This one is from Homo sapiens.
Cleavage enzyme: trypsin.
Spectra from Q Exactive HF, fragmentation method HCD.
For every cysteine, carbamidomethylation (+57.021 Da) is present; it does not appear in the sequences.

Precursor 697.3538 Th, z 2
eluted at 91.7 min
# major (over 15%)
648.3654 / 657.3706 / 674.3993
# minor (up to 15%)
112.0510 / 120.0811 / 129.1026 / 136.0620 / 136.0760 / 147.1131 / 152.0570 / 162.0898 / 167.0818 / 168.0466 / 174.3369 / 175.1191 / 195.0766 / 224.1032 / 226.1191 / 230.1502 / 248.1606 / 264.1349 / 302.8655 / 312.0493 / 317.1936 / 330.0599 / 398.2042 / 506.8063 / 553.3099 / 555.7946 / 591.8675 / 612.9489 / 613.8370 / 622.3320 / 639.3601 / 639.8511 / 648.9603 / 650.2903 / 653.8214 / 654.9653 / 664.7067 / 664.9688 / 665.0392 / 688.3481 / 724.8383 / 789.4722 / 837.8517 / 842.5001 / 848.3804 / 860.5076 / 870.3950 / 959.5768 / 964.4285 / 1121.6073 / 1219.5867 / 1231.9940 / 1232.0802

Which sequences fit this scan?
PADRLS(+79.97)PFLAAR [confident]

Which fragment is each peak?
120.0811 imm(F)
175.1191 y1
317.1936 y3
506.8063 y9-H3PO4++
553.3099 b5
555.7946 y9++
622.3320 b6-H3PO4
648.3654 precursor-H3PO4++
657.3706 y6-NH3
674.3993 y6
688.3481 precursor-H2O++
964.4285 b8
1121.6073 b11-H3PO4
1219.5867 b11

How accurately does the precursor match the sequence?
By calculation the m/z is 697.3530, which means an error of +1.1 ppm.

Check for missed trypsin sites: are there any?
No cut occurred after R4, so the count is 1.